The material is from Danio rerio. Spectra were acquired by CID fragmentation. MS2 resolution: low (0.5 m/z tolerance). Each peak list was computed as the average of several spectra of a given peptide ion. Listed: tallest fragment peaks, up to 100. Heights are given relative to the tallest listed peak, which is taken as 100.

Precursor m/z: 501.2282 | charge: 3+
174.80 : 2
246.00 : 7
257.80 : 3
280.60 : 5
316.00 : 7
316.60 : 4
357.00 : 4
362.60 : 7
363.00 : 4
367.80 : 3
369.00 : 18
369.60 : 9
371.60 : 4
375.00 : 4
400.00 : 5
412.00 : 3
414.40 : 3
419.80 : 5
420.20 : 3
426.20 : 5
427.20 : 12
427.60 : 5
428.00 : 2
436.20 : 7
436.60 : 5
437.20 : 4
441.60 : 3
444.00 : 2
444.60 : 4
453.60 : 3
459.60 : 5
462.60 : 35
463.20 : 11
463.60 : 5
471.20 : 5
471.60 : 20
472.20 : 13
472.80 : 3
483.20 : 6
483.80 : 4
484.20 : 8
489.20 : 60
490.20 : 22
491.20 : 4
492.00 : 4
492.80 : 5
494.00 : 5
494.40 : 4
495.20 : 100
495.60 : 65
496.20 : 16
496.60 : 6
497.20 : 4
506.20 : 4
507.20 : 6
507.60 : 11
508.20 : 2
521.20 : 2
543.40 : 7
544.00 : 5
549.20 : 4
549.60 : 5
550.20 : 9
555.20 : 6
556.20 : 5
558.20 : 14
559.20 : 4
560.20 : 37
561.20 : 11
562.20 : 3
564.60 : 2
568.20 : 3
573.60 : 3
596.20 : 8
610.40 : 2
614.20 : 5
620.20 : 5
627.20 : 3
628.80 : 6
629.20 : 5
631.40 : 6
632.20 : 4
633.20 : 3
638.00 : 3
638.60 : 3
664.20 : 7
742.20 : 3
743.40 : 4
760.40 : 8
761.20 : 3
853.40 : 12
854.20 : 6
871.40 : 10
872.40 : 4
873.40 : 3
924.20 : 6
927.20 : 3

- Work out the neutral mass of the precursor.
  Take the m/z, subtract 1.00728, multiply what remains by 3, and you get 1500.663 Da.

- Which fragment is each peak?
  495.20 = prec-H2O+++; 489.20 = y(4); 560.20 = y(5); 462.60 = b(9)-H2O++; 490.20 = y(4) isotope; 471.60 = b(9)++; 369.00 = b(3)-H2O; 558.20 = y(11)++; 427.20 = b(8)-H2O++ or b(4)-NH3; 853.40 = b(8)-H2O; 507.60 = b(10)++; 561.20 = y(5) isotope; 871.40 = b(8); 760.40 = y(7); 631.40 = y(6); 872.40 = b(8) isotope

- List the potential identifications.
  {"EPC[+57.0215]GGIQEAANEAR": "very strong"}

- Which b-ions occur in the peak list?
  b8, b9 and b10.

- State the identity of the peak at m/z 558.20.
  Peak at m/z 558.20, assigned y(11)++: the last 11 residues (GGIQEAANEAR), charge 2+.

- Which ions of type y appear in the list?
  y4, y5, y6, y7 and y11.

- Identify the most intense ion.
  Peak m/z 495.20 -> prec-H2O+++: the whole peptide after loss of water.